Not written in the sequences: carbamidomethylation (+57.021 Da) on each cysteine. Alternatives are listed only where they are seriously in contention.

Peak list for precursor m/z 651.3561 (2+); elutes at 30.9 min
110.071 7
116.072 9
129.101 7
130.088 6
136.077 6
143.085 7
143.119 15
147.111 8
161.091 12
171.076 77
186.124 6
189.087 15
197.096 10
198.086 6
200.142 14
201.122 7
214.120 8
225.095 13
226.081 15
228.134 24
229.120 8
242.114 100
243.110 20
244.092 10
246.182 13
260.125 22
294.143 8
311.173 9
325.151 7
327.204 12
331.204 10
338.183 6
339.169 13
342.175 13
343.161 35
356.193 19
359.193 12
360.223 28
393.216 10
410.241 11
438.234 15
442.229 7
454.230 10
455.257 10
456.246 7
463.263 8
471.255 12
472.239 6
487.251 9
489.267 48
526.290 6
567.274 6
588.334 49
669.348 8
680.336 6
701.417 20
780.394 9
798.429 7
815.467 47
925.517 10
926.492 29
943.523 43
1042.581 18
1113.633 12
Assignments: y1 at 147.111, y2 at 246.182, y3 at 360.223, y4 at 489.267, y5 at 588.334, y6 at 701.417, y7 at 815.467, y8 at 943.523, y9 at 1042.581, y10 at 1113.633, b2 at 189.087, b3 at 260.125, b4 at 359.193, b5 at 487.251, y1-18 at 129.101, y1-17 at 130.088, y4-18 at 471.255, y4-17 at 472.239, y7-17 at 798.429, y8-18 at 925.517, y8-17 at 926.492, y8-18^2 at 463.263, b2-18 at 171.076, b3-18 at 242.114, a2 at 161.091, NV-28 internal at 186.124, VE-28 internal at 201.122, NV internal at 214.120, EN-18 internal at 226.081, VQ internal at 228.134, VE internal at 229.120, QN internal at 243.110, EN internal at 244.092, VEN-18 internal at 325.151, NIV internal at 327.204, VQN internal at 342.175, VEN internal at 343.161, QNI internal at 356.193, VENV internal at 442.229, NIVE internal at 456.246
Leading candidate: STAVQNIVENVK
Match confidence: confident, 99%
Intensity explained: 78%
Backbone bonds with an ion: 10 of 11
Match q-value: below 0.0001
Observed mass: 1300.698 Da

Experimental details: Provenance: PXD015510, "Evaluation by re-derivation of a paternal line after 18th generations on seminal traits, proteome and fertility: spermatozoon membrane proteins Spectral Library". The sample material stems from Oryctolagus cuniculus cuniculus. Proteolysis: trypsin. The spectra were recorded on TripleTOF 5600.